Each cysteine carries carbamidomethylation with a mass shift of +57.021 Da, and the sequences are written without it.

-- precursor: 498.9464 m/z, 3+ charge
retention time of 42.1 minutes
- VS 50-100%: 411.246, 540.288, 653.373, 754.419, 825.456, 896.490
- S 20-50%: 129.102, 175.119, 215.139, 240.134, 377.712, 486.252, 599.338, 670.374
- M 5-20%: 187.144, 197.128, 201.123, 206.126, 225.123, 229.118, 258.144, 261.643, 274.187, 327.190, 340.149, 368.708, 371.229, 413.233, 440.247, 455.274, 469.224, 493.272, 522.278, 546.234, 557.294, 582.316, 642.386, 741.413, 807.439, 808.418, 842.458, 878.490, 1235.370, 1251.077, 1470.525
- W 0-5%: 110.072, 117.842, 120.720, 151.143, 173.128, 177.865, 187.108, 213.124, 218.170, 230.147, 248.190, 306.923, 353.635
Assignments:
ion	m/z
y(1) +R	175.119
y(2) +V	274.187
y(3) +H	411.246
y(3)++	206.126
y(4) +E	540.288
y(5) +L	653.373
y(5)++	327.190
y(6) +T	754.419
y(6)++	377.712
y(7) +A	825.456
y(7)++	413.233
y(8) +A	896.490
b(2) +KE	258.144
b(3) +I	371.229
b(4) +D	486.252
b(5) +I	599.338
b(6) +A	670.374
b(7) +A	741.413
b(8) +T	842.458
y(4)-H2O	522.278
y(4)-H2O++	261.643
y(6)-H2O++	368.708
y(7)-H2O	807.439
y(8)-H2O	878.490
b(2)-H2O	240.134
b(4)-NH3	469.224
b(5)-NH3	582.316
a(2)	230.147
a(6)	642.386
precursor-NH3+++	493.272
internal TL-CO	187.144
internal TL-H2O	197.128
internal ID-CO	201.123
internal TL	215.139
internal ID	229.118
Imm-H	110.072
Putative peptide: KEIDIAATLEHVR - very strong
Modified residues: none
Precursor mass error: -1.9 ppm
Bond coverage: 11 of 12

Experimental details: The material is from Homo sapiens. Fragmentation = HCD.